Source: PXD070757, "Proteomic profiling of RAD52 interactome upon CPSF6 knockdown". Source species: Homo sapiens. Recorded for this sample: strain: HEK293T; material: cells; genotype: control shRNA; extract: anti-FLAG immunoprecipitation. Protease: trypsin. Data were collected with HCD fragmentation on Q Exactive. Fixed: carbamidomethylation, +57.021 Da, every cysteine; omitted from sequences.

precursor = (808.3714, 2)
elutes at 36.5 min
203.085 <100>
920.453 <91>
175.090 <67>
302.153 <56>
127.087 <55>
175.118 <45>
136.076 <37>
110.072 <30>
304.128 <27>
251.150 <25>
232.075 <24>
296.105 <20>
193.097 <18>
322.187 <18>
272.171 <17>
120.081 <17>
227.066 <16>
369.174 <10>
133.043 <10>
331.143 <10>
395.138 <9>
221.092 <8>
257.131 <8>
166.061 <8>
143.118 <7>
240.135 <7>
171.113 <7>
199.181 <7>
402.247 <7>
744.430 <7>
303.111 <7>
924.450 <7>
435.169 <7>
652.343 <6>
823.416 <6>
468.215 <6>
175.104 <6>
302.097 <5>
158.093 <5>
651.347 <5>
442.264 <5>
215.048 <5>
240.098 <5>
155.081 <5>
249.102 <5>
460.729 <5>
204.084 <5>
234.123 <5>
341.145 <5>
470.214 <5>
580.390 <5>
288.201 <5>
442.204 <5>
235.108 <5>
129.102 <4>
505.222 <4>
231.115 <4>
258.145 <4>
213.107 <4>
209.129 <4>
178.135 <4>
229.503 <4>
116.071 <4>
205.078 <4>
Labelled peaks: 175.118 y1 | 652.343 y6 | 823.416 y8 | 920.453 y9 | 460.729 y9(2+) | 203.085 b2 | 302.153 b3 | 158.093 y1-NH3 | 175.090 a2 | 127.087 internal PG-CO | 143.118 internal VA-CO | 155.081 internal PG | 171.113 internal VA | 193.097 internal GY-CO | 221.092 internal GY | 231.115 internal MV | 232.075 internal AC | 331.143 internal VAC | 395.138 internal ACY | 133.043 imm. C(cam) | 136.076 imm. Y
Sequence: AMVACYPGNGTGYVR
Confidence: fairly confident
Could also be: none
Elemental formula: C69H106N20O21S2
Calculated monoisotopic mass: 1614.7283 Da
Mass error: -0.0 ppm
Intensity explained: 61%
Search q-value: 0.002
Measured neutral mass: 1614.728 Da
Residues whose order the peaks leave open: A1-M2, A4-Y6, G8-N9, G10-V14